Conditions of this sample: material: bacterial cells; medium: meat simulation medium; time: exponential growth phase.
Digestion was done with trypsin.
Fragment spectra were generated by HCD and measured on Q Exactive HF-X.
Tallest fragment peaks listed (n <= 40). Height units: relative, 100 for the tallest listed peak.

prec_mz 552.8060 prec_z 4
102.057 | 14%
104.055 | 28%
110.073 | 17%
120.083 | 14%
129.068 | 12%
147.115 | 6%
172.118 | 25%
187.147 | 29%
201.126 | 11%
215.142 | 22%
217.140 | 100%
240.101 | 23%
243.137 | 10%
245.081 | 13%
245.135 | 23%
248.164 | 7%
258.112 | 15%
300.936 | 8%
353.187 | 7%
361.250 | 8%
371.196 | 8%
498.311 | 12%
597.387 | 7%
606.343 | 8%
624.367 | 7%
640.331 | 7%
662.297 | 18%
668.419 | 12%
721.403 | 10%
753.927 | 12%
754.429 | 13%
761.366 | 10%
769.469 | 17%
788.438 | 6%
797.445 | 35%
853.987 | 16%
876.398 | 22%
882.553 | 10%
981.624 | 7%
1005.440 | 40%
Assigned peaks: 147.115 -> y1+, 248.164 -> y2+, 361.250 -> y3+, 498.311 -> y4+, 668.419 -> y6+, 769.469 -> y7+, 882.553 -> y8+, 981.624 -> y9+, 624.367 -> y11++, 753.927 -> y14++, 797.445 -> y15++, 853.987 -> y16++, 245.135 -> b2+, 788.438 -> y15-H2O++, 217.140 -> a2+, 187.147 -> int(LT-CO), 201.126 -> int(LS), 215.142 -> int(LT), 240.101 -> int(EQ-H2O), 243.137 -> int(LE), 258.112 -> int(EQ), 353.187 -> int(LEQ-H2O), 371.196 -> int(LEQ), 102.057 -> immonium E, 104.055 -> immonium M, 110.073 -> immonium H, 754.429 -> y14++ isotope
Ranking:
1) MLEQLSGTTHEVLTAVHLTK (99%)
Mods: none; Theoretical neutral mass: 2207.1620 Da; Precursor mass error: +14.9 ppm; Matched intensity: 71%; Precursor neutral mass: 2207.195 Da; Order not shown by the fragments: M1-L2, E3-Q4, G7-T9, H10-E11, A15-V16